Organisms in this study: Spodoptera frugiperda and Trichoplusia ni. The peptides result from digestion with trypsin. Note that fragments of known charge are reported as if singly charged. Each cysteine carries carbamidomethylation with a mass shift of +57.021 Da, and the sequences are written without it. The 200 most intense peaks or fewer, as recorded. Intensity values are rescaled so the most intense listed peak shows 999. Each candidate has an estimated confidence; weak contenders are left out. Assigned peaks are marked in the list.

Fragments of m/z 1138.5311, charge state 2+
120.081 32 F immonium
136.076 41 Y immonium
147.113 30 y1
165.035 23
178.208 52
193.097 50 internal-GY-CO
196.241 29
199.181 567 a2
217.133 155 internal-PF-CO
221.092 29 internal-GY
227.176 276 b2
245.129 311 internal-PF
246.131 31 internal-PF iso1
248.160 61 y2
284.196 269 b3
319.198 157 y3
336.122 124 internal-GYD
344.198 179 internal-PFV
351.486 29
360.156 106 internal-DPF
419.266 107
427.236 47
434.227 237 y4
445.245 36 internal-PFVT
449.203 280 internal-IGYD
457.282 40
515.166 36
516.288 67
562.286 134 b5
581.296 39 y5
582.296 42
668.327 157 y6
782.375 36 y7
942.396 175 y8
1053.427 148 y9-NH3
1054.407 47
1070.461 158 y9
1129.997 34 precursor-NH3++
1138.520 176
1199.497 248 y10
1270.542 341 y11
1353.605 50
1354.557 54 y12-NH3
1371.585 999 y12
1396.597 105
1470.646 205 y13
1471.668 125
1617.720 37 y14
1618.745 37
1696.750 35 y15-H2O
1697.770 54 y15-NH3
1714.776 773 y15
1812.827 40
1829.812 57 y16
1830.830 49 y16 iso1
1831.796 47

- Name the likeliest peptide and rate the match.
  IIGYDPFVTAEQCNSFN(deam)ATK, 99%

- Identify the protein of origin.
  D-3-phosphoglycerate dehydrogenase (LOC113496177, A0A7E5VS83, Trichoplusia ni), residues 170 to 189.

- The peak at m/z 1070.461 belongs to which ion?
  That's y9 at m/z 1070.461, in other words the last 9 residues (QCNSFNATK), charge 1+.

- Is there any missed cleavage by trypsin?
  No missed cleavages.